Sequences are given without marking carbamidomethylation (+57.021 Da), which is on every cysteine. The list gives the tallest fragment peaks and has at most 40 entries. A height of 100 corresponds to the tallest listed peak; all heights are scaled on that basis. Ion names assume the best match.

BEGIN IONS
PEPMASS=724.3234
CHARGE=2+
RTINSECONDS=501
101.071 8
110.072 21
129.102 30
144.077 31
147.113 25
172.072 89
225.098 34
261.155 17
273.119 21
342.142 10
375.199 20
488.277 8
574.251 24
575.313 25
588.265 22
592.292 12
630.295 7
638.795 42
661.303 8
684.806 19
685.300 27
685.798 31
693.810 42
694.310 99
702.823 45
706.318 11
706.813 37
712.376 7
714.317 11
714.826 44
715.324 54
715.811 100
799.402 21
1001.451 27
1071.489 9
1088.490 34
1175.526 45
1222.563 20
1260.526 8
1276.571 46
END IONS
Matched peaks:
* 147.113 = y1 +K
* 261.155 = y2 +N
* 375.199 = y3 +N
* 488.277 = y4 +L
* 575.313 = y5 +S
* 712.376 = y6 +H
* 799.402 = y7 +S
* 1001.451 = y9 +SD
* 1088.490 = y10 +S
* 1175.526 = y11 +S
* 588.265 = y11++
* 1276.571 = y12 +T
* 638.795 = y12++
* 172.072 = b1 +(carb)-Q
* 273.119 = b2 +T
* 129.102 = y1-H2O
* 342.142 = b3-H2O
* 144.077 = a1
* 715.324 = precursor-H2O++
* 715.811 = precursor-NH3++
* 225.098 = int. SH
* 101.071 = Imm-Q
* 110.072 = Imm-H
Putative peptide: (carb)-QTSSSDSHSLNNK, confident
Mods: carbamylation on the N-terminus; Chemical formula: C55H90N20O26; Calculated monoisotopic mass: 1446.6335 Da; Precursor neutral mass: 1446.632 Da; Order taken from the database: S5-D6

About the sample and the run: The sample derives from Homo sapiens. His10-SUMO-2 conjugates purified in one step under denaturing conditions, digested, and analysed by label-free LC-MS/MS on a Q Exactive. Sample details: strain: U2OS; treatment: hydroxyurea; time: 24 h; extract: His10-SUMO-2 conjugate purification (denaturing). The proteins underwent trypsin digestion. The spectra were recorded with HCD fragmentation.